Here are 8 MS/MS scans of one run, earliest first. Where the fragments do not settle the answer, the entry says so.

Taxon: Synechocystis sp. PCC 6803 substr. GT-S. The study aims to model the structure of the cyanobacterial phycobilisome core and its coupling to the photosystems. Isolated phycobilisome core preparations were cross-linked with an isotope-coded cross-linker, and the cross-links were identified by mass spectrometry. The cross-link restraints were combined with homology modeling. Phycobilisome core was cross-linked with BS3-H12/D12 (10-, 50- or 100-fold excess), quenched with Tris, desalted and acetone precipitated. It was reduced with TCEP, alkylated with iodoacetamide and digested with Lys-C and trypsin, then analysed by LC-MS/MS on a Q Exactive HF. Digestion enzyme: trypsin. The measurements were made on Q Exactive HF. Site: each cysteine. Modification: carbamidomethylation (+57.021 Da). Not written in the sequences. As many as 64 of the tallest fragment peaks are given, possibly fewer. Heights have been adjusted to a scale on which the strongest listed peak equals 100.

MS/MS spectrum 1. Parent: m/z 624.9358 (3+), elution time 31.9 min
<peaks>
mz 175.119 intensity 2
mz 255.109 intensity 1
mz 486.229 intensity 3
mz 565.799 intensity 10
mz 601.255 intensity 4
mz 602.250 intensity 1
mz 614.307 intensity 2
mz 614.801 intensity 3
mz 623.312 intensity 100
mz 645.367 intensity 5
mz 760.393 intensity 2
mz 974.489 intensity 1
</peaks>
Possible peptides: {"GHYLNVTAGTCEEM(ox)M(ox)K": "60%"}
Observed mass: 1871.786 Da
Peak labels: none made

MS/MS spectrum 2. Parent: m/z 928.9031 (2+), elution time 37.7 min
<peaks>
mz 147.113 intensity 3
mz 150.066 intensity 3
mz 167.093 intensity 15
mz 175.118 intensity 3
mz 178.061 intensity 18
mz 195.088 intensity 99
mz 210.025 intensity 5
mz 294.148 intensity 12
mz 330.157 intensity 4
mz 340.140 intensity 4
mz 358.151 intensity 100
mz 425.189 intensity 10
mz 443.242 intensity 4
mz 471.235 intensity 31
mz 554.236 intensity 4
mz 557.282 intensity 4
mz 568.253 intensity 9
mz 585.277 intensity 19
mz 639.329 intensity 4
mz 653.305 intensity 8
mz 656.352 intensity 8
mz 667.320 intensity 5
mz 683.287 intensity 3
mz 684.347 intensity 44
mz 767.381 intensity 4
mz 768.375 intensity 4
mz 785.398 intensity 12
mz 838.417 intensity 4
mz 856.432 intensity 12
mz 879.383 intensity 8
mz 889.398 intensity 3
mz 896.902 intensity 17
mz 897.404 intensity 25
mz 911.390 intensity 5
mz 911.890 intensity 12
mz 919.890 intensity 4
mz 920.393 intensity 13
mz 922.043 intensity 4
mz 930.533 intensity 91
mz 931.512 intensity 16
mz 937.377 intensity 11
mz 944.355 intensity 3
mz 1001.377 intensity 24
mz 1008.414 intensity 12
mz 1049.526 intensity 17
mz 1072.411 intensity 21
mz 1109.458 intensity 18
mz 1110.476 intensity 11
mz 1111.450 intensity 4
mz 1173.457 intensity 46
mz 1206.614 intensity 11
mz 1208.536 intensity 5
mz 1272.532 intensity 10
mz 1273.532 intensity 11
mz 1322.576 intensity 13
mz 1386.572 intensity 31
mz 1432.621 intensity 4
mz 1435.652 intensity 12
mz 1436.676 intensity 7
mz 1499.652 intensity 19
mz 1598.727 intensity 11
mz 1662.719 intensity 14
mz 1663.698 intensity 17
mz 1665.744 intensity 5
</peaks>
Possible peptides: {"GHYLNVTAGTCEEMM(ox)K": "95%"}
Chemical formula: C76H121N21O27S3; Precursor mass error: +0.7 ppm; Observed mass: 1855.792 Da
Peak labels: y1 +K 147.113, y2 +M(ox) 294.148, y3 +M 425.189, y4 +E 554.236, y7 +TCE 944.355, y8 +G 1001.377, y9 +A 1072.411, y10 +T 1173.457, y11 +V 1272.532, y12 +N 1386.572, y13 +L 1499.652, y14 +Y 1662.719, b2 +GH 195.088, b3 +Y 358.151, b4 +L 471.235, b5 +N 585.277, b6 +V 684.347, b7 +T 785.398, b8 +A 856.432, b13 1432.621, y8-CH4SO 937.377, y9-CH4SO 1008.414, y10-CH4SO 1109.458, y11-CH4SO 1208.536, y12-CH4SO 1322.576, y13-CH4SO 1435.652, y14-CH4SO 1598.727, b3-H2O 340.140, b5-NH3 568.253, b6-NH3 667.320, b7-H2O 767.381, b7-NH3 768.375, b8-H2O 838.417, a2 167.093, a3 330.157, a4 443.242, a5 557.282, a6 656.352, parent-CH4SO²⁺ 896.902, parent-H2O²⁺ 919.890, parent-NH3²⁺ 920.393, parent-CH4SO²⁺ iso1 897.404, y11 iso1 1273.532

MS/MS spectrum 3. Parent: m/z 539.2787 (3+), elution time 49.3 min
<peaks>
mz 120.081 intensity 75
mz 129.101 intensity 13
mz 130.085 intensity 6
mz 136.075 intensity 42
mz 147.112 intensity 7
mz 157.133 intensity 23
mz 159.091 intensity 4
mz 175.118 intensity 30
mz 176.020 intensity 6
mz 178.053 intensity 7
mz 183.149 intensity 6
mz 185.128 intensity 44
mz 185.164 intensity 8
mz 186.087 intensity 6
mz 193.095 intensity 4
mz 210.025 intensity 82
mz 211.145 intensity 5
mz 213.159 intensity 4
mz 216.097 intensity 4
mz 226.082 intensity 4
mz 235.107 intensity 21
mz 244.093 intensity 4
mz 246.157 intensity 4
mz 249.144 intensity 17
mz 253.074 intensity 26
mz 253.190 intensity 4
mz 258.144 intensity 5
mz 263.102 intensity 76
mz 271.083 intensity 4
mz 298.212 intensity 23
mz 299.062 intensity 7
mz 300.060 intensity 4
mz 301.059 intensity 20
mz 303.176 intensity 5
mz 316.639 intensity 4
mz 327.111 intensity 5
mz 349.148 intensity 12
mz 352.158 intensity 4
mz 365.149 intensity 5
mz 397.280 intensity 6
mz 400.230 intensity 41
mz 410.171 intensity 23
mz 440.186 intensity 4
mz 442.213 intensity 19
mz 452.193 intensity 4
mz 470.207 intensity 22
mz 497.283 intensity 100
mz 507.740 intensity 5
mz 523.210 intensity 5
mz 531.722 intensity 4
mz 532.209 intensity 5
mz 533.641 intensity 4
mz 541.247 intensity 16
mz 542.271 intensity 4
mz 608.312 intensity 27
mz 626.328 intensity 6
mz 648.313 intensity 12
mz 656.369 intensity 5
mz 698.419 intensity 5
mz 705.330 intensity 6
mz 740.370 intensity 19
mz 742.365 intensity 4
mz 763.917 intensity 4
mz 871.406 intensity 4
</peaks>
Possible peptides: {"IALVYGQMNEPPGAR": "99%"}
Chemical formula: C71H114N20O21S; Precursor mass error: -2.8 ppm; Observed mass: 1614.814 Da
Peak labels: y1 +R 175.118, y2 +A 246.157, y3 +G 303.176, y4 +P 400.230, y5 +P 497.283, y5²⁺ 249.144, y6 +E 626.328, y7 +N 740.370, y8 +M 871.406, b2 +IA 185.128, b3 +L 298.212, b4 +V 397.280, y6-H2O 608.312, a2 157.133, YGQ internal 349.148, immonium Y 136.075

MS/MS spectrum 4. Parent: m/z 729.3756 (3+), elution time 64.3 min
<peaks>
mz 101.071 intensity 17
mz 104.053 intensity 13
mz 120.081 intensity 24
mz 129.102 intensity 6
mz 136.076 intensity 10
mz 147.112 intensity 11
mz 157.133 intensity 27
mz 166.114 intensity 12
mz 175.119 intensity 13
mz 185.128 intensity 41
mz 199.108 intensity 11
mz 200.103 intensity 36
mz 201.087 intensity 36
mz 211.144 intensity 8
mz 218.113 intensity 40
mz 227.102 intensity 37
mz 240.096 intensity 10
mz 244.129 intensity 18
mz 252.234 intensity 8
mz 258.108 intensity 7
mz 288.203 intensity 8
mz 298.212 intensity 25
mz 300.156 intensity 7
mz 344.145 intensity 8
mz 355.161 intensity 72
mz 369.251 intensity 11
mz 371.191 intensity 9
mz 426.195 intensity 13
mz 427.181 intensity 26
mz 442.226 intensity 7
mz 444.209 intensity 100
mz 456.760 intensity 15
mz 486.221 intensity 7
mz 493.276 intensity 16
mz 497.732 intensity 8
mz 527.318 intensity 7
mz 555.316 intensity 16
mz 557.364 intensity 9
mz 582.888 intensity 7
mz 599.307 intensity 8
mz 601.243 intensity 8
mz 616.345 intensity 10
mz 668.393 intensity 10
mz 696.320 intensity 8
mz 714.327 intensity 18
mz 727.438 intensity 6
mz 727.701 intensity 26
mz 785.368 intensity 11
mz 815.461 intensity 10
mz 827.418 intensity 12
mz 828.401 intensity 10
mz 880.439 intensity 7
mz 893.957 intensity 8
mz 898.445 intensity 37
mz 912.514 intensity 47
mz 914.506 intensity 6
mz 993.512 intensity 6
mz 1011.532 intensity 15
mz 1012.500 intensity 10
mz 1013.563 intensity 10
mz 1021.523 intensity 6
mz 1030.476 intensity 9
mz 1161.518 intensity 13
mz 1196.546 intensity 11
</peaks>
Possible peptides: {"VRIDDGGDTTMLPGELVELR": "90%"}
Chemical formula: C92H156N26O33S; Precursor mass error: +0.0 ppm; Observed mass: 2185.105 Da
Peak labels: y1 +R 175.119, y2 +L 288.203, y7 815.461, y8 +P 912.514, y8²⁺ 456.760, b10 1030.476, b11 +M 1161.518, b2-NH3²⁺ 120.081, immonium M 104.053

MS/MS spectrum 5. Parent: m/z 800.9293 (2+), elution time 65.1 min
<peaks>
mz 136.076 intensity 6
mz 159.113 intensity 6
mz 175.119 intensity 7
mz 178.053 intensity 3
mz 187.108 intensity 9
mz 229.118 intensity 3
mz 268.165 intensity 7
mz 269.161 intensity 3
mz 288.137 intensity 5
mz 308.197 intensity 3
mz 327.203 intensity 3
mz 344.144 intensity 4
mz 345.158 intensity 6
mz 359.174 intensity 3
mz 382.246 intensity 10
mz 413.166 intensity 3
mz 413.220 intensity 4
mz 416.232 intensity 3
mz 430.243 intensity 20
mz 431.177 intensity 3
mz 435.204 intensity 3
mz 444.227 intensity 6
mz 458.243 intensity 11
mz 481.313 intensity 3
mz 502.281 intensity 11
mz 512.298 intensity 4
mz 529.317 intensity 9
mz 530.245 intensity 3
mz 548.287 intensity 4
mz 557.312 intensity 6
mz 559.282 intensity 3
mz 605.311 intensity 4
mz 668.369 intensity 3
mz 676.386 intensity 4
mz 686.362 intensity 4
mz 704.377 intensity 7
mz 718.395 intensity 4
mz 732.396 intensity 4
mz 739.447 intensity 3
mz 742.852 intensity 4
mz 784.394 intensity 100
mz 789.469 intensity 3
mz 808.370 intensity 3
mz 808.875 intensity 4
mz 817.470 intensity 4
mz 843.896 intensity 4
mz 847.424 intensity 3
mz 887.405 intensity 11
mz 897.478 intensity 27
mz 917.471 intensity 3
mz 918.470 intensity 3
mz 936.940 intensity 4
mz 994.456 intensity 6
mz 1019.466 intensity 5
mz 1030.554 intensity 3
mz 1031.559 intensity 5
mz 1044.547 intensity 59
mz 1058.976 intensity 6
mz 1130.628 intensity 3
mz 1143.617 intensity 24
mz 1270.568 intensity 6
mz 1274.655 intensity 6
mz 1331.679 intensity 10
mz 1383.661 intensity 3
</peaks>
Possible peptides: {"LGVGMVFLPQEPSAR": "99%"}
Chemical formula: C72H117N19O20S; Precursor mass error: -0.2 ppm; Observed mass: 1599.844 Da
Peak labels: y1 +R 175.119, y4 +PSA 430.243, y5 +E 559.282, y7 +PQ 784.394, y8 +L 897.478, y9 +F 1044.547, y10 +V 1143.617, y11 +M 1274.655, y12 +G 1331.679, b4 327.203, b5 +M 458.243, b6 +V 557.312, b7 +F 704.377, b8 +L 817.470, b7-H2O 686.362, a6 529.317, a7 676.386, a8 789.469, VGM internal 288.137, GVGM internal 345.158, GMVF internal 435.204

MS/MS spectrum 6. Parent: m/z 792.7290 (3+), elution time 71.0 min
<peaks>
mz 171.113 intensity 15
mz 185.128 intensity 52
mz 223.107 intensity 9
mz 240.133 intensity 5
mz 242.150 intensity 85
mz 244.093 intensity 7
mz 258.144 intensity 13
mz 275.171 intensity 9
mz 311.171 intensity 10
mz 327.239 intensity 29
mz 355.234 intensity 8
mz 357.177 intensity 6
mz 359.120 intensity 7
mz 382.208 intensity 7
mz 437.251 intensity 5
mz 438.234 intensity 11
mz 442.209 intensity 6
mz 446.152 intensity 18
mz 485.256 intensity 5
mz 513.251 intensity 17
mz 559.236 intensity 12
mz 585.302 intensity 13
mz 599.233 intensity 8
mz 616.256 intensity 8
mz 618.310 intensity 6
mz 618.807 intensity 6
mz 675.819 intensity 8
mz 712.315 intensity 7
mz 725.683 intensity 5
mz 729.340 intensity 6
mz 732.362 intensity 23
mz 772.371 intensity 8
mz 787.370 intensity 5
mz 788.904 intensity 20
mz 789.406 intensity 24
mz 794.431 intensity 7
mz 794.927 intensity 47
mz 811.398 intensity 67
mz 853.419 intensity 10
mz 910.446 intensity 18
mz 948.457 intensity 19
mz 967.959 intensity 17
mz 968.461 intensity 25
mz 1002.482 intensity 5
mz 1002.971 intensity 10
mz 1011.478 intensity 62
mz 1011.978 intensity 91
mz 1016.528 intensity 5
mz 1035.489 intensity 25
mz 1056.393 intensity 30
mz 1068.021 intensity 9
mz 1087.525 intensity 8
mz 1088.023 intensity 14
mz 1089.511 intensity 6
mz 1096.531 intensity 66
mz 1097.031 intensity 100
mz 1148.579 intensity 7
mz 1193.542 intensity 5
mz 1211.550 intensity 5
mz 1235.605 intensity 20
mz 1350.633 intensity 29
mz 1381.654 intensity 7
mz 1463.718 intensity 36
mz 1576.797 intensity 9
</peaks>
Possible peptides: {"AIGLSDNEILDSLSHPEFYQK": "99%"}
Chemical formula: C106H162N26O36; Precursor mass error: +0.3 ppm; Observed mass: 2375.165 Da
Peak labels: y2 +QK 275.171, y3 +Y 438.234, y4 +F 585.302, y6 +PE 811.398, y7 +H 948.457, y8 +S 1035.489, y9 +L 1148.579, y10 +S 1235.605, y10²⁺ 618.310, y11 +D 1350.633, y11²⁺ 675.819, y12 +L 1463.718, y12²⁺ 732.362, y13 +I 1576.797, y13²⁺ 788.904, y14²⁺ +E 853.419, y15²⁺ +N 910.446, y16²⁺ +D 967.959, y17²⁺ +S 1011.478, y18²⁺ +L 1068.021, y19²⁺ +G 1096.531, b2 +AI 185.128, b3 +G 242.150, b4 +L 355.234, y2-NH3 258.144, y17-NH3²⁺ 1002.971, y19-H2O²⁺ 1087.525, y19-NH3²⁺ 1088.023, a4 327.239, IG internal 171.113, NE internal 244.093, NEI internal 357.177, DNE internal 359.120, SDNE internal 446.152, y10²⁺ iso1 618.807, y13²⁺ iso1 789.406, y16²⁺ iso1 968.461, y17²⁺ iso1 1011.978, y19²⁺ iso1 1097.031

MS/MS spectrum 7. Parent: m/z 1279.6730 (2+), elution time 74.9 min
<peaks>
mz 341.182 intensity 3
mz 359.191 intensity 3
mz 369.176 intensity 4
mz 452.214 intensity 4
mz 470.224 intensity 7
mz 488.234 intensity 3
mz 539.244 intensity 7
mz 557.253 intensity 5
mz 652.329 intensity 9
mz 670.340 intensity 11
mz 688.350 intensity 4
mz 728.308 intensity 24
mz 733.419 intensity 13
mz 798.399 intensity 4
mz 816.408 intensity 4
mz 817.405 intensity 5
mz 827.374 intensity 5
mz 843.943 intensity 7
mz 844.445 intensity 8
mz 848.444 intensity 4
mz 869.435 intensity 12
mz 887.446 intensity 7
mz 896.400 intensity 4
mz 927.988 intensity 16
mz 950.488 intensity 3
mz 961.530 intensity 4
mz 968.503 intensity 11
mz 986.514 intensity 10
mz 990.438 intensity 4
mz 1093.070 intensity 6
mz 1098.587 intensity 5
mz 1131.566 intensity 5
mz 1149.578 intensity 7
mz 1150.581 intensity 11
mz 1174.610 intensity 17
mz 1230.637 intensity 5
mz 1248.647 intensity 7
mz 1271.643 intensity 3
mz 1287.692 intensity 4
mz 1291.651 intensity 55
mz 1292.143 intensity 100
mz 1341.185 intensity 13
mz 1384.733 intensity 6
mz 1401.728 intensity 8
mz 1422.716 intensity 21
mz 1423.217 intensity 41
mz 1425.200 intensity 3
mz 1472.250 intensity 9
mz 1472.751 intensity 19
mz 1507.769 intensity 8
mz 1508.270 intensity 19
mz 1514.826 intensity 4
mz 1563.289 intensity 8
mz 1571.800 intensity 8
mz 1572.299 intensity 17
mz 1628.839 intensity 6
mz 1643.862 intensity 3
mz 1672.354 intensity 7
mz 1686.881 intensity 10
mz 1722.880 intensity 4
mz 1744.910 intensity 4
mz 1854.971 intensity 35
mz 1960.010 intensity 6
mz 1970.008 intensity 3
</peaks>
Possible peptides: {"IELSGVSQTEINLPFITATQDGPK": "90%"}
Chemical formula: C113H184N28O39; Precursor mass error: +1.5 ppm; Observed mass: 2557.331 Da
Peak labels: y8 817.405, y11 +PFI 1174.610, y12 +L 1287.692, y13 +N 1401.728, y14 +I 1514.826, y15 +E 1643.862, y16 +T 1744.910, y18 +SQ 1960.010, b12 1271.643, b13 +L 1384.733, b15 +PF 1628.839, y17-H2O 1854.971, y17-H2O²⁺ 927.988, y21-H2O²⁺ 1093.070

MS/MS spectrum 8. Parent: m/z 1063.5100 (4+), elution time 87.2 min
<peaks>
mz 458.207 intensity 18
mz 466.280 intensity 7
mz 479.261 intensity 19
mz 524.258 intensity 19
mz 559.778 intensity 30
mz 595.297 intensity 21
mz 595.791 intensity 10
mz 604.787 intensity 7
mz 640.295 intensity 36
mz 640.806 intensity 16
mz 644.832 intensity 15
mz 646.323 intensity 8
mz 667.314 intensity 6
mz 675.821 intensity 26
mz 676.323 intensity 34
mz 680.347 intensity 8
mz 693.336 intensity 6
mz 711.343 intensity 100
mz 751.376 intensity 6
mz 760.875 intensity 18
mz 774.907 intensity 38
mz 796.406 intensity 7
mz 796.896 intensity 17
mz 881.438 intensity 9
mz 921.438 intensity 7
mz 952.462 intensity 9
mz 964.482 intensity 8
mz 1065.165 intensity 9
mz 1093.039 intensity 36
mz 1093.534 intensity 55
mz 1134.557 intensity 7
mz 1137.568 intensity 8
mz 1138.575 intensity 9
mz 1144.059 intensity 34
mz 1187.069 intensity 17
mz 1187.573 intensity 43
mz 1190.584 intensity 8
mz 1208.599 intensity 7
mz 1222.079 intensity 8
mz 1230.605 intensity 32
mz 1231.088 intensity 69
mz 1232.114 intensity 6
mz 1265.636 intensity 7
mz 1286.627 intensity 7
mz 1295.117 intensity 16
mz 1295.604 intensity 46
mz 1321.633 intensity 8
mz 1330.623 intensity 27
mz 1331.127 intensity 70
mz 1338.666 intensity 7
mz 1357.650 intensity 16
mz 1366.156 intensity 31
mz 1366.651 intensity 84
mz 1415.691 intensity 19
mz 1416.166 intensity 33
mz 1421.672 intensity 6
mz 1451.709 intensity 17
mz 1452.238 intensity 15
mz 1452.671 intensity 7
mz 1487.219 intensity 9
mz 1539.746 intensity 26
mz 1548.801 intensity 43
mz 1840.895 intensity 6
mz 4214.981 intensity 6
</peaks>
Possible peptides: {"MTPQPGVPAEEAAAAVAAESSTGTWTTVWTDNLTDLDRYK": "90%"}
Chemical formula: C185H284N48O65S; Precursor mass error: -0.1 ppm; Observed mass: 4250.011 Da
Peak labels: y3 +RYK 466.280, y9 1137.568, y12 +WTD 1539.746, y15 +TTV 1840.895, y16³⁺ +W 676.323, y18²⁺ +GT 1093.039, y20²⁺ +ST 1187.069, y21²⁺ +S 1230.605, y22²⁺ +E 1295.117, y23²⁺ +A 1330.623, y24²⁺ +A 1366.156, y25²⁺ +V 1415.691, b4 458.207, b7 +PGV 711.343, b15 1421.672, y19-H2O²⁺ 1134.557, y21-NH3²⁺ 1222.079, y23-H2O²⁺ 1321.633, y24-NH3²⁺ 1357.650, b7-H2O 693.336, PQPGV internal 479.261, y18²⁺ iso1 1093.534, y9 iso1 1138.575, y20²⁺ iso1 1187.573, y23²⁺ iso1 1331.127, y24²⁺ iso1 1366.651